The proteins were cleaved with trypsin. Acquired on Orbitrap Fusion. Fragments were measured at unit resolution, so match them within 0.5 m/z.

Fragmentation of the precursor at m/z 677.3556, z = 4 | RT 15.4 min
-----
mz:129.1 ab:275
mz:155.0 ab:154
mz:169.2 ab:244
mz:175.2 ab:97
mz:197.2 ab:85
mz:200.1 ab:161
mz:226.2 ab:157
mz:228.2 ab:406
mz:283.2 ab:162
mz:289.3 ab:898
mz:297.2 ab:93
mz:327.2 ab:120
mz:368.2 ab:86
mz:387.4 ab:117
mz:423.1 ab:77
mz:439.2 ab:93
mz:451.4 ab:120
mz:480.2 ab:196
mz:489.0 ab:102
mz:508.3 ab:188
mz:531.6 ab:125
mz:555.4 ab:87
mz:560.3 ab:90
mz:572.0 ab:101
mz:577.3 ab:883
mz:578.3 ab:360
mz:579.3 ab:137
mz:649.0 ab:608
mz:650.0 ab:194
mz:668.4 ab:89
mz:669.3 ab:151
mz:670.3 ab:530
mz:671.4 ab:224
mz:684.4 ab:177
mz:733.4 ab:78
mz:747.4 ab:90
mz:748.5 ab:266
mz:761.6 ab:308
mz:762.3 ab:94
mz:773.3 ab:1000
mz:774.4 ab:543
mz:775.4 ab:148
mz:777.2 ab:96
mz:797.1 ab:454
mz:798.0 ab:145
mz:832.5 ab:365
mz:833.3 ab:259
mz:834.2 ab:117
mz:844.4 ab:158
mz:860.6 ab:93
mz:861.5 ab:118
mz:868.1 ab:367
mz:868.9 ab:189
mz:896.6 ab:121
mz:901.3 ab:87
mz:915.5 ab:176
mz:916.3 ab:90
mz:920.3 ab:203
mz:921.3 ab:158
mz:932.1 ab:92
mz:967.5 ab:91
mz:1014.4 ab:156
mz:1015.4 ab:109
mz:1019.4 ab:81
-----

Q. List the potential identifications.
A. GAAPGPQQQQHLPGQPAGAAAPVPPAHR, 99%

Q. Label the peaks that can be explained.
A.
b2	129.1
y1	175.2
b3	200.1
y5^2	289.3
b4	297.2
y7^2	387.4
y4	480.2
y5-NH3	560.3
y5	577.3
y5+i	578.3
y14^2	670.3
b14^2	684.4
y16^2	747.4
b15^2	748.5
y7	773.3
y7+i	774.4
b16^2	797.1
b17^2	832.5
y8	844.4
b19^2	896.6
y9	915.5
y9+i	916.3
b20^2	932.1
b21^2	967.5

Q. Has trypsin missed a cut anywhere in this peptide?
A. None present.

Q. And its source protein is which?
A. Protein transport protein SEC23 (Sec23, A0A0B4K5Z8, Drosophila melanogaster), residues 209 to 236.

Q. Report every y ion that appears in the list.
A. y1, y4, y5, y7, y8, y9, y14 and y16.

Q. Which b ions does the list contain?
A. b2, b3, b4, b14, b15, b16, b17, b19, b20 and b21.